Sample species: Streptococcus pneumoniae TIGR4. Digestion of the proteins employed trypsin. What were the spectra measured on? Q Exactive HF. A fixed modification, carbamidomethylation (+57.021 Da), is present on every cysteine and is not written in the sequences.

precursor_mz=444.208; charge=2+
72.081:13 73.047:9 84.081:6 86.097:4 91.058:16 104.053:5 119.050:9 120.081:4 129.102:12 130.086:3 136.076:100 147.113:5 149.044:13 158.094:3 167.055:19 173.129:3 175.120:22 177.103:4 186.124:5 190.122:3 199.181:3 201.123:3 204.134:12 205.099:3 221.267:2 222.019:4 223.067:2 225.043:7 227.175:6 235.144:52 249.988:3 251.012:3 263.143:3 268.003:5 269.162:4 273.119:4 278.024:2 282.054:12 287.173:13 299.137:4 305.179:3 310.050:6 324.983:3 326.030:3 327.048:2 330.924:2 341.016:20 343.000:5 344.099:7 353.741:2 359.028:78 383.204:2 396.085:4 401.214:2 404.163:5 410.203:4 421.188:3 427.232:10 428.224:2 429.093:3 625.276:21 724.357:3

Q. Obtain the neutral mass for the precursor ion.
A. The expression (m/z − 1.00728) × 2 evaluates to 886.401 Da.

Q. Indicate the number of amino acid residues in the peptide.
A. It contains 7 residues.

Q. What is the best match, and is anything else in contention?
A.
1. YVGFMDR, strong, 90%

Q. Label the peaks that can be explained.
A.
ion	m/z
Y immonium	136.076
a2+	235.144
y1+	175.120
y5+	625.276
V immonium	72.081
y3-NH3+	404.163
M immonium	104.053
y2-NH3+	273.119
F immonium	120.081
b2+	263.143
y3+	421.188
y1-NH3+	158.094
y6+	724.357

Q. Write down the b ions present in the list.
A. b2.